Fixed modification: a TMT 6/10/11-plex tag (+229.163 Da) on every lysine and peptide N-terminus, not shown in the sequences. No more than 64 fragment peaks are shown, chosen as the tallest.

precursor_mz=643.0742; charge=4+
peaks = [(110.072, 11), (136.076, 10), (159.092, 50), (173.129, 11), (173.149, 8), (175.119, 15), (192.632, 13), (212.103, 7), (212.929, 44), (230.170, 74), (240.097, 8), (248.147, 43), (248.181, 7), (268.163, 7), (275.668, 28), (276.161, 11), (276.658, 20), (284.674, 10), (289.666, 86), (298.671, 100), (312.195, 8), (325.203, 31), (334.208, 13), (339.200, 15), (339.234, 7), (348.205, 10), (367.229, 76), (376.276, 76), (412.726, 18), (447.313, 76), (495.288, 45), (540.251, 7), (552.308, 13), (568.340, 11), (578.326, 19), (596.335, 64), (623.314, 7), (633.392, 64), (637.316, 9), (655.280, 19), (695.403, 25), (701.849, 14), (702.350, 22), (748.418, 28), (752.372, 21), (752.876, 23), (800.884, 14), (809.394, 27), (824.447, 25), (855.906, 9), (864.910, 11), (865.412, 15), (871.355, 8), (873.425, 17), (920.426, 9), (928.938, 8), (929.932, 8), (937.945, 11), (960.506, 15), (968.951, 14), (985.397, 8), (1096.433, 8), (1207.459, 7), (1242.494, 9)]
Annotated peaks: 298.671 (b3++), 289.666 (b3-H2O++), 447.313 (y2), 367.229 (b1), 376.276 (y1), 230.170 (cleaved tag), 633.392 (y3), 596.335 (b3), 159.092 (imm(W)), 495.288 (b2), 248.147 (b2++), 748.418 (y4), 809.394 (y12++), 824.447 (b5), 695.403 (b4), 752.876 (y11++ isotope), 702.350 (y10++ isotope), 752.372 (y11++), 578.326 (b3-H2O), 412.726 (b5++), 873.425 (y13++), 960.506 (y6), 865.412 (y13-NH3++ isotope), 339.200 (b4-H2O++), 968.951 (b15++), 800.884 (y12-NH3++), 701.849 (y10++), 568.340 (a3), 110.072 (imm(H)), 864.910 (y13-NH3++), 937.945 (y14++), 348.205 (b4++), 928.938 (y14-H2O++), 212.103 (int. NP), 339.234 (a1)
Best match: HQTVEQNTDGRNPDDWAK, 99%
Chemical formula: C103[13C]8H171N31[15N]2O37
Calculated mass: 2568.2723 Da
Explained intensity: 76%
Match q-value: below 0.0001
Protein: Serotransferrin (TF, P27425)
Position in protein: 562-579
Precursor neutral mass: 2568.268 Da

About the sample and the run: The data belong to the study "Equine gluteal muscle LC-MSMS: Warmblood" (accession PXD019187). The biological material was derived from Equus caballus. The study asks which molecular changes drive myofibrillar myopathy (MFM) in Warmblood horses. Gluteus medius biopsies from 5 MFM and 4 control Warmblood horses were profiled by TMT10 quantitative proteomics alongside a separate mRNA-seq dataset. The enzyme used for digestion was trypsin. Tandem mass spectra were obtained on Q Exactive HF.